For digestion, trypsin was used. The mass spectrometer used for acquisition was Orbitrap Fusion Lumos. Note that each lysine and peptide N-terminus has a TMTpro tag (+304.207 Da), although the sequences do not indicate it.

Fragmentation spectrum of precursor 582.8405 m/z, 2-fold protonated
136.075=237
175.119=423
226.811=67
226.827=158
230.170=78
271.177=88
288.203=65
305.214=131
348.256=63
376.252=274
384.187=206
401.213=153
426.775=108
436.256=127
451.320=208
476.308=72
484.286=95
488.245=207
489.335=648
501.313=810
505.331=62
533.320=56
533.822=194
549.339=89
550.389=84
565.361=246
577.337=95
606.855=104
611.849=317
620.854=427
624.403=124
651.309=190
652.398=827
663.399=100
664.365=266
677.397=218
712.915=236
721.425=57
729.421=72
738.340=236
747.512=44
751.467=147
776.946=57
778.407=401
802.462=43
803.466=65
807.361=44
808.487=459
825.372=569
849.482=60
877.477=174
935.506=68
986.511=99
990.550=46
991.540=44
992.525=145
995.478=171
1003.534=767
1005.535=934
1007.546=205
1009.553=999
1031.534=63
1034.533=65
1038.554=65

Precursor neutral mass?
The m/z less the proton mass (1.00728), all multiplied by 2, is 1163.666 Da.

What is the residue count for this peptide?
It has 7 residues.

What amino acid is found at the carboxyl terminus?
R, that is, arginine.

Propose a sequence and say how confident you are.
MLDNVLR [99%]

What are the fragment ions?
y(1) at 175.119; y(2)-NH3 at 271.177; y(2) at 288.203; intact tag at 305.214; b(1) at 436.256; y(4)-NH3 at 484.286; y(4) at 501.313; b(2) at 549.339; b(3) at 664.365; y(6) at 729.421; b(4) at 778.407; a(5) at 849.482; b(5) at 877.477
Another precursor seems to contribute: ALYVGISSYSPER, charge 3, m/z 582.65; its peaks: y(3) at 401.213; y(4) at 488.245; b(2) at 489.335; y(5) at 651.309; b(3) at 652.398; y(6) at 738.340; b(4) at 751.467; b(5) at 808.487; y(7) at 825.372; y(9) at 995.478